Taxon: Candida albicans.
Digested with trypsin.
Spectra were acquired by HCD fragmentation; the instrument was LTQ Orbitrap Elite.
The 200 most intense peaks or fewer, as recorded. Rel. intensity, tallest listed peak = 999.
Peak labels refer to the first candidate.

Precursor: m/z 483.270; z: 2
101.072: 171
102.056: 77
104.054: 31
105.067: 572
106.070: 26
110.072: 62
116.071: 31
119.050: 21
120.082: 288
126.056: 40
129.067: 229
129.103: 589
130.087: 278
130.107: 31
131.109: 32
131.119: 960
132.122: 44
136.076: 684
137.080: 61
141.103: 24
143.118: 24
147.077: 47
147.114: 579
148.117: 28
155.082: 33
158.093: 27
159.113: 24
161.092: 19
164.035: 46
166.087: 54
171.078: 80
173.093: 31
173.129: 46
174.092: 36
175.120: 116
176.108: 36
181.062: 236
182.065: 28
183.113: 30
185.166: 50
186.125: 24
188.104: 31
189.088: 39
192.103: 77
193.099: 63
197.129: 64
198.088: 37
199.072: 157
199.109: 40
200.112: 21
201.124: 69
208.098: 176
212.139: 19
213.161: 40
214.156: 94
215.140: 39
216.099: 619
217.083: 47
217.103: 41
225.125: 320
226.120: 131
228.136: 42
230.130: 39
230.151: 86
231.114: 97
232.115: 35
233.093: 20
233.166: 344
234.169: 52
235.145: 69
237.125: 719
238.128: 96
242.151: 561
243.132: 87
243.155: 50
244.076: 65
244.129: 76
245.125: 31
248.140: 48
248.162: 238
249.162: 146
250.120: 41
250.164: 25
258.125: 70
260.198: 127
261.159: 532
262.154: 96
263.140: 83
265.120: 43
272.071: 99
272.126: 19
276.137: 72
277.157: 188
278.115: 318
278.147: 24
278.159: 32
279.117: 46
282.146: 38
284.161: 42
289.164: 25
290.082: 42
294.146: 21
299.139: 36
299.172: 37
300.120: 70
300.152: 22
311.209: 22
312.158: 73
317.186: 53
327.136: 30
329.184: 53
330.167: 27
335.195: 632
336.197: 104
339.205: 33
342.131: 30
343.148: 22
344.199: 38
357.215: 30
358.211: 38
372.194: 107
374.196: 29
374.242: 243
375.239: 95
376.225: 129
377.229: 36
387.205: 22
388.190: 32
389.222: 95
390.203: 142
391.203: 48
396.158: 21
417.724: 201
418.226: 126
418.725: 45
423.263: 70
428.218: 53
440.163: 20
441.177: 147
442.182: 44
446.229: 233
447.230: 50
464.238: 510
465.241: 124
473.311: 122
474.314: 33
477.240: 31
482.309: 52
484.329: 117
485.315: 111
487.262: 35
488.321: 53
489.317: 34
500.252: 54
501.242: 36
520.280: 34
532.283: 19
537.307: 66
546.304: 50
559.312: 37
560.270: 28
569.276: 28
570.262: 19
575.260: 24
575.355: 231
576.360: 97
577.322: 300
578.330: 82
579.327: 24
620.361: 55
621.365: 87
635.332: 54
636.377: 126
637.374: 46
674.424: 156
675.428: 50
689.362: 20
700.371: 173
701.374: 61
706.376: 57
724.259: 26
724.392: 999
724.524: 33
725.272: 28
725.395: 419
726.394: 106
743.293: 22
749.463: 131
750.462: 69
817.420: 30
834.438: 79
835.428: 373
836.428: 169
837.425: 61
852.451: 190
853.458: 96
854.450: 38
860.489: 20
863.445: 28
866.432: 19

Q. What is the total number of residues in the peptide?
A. Its length is 8 residues.

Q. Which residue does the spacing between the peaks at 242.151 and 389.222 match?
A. Observed 147.071, residue mass 147.068, matched to phenylalanine (F).

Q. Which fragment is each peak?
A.
147.114 y1 +K
248.162 y2 +T
335.195 y3 +S
464.238 y4 +E
577.322 y5 +I
289.164 y5^2
724.392 y6 +F
852.451 y7 +Q
242.151 b2 +IQ
389.222 b3 +F
129.103 y1-18
130.087 y1-17
230.151 y2-18
317.186 y3-18
446.229 y4-18
559.312 y5-18
706.376 y6-18
834.438 y7-18
835.428 y7-17
417.724 y7-18^2
225.125 b2-17
372.194 b3-17
700.371 b6-18
214.156 a2
312.158 IES-18 internal
330.167 IES internal
390.203 FIE internal
477.240 FIES internal
101.072 imm(Q)
102.056 imm(E)
120.082 imm(F)
130.107 y1-18 iso1
148.117 y1 iso1
243.155 b2 iso1
336.197 y3 iso1
391.203 FIE internal iso1
418.226 y7-18^2 iso1
418.725 y7-18^2 iso2
447.230 y4-18 iso1
465.241 y4 iso1
578.330 y5 iso1
701.374 b6-18 iso1
725.395 y6 iso1
726.394 y6 iso2
836.428 y7-17 iso1
837.425 y7-17 iso2
853.458 y7 iso1

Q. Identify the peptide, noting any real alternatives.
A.
1. IQFIESTK, probability 99%

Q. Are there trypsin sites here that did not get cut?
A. Zero.

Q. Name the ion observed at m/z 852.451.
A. m/z 852.451 is identified as y7, representing the last 7 residues (QFIESTK), charge 1+.

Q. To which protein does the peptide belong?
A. Large ribosomal subunit protein bL27m (MRP7, A0A1D8PRG0), residues 174 to 181.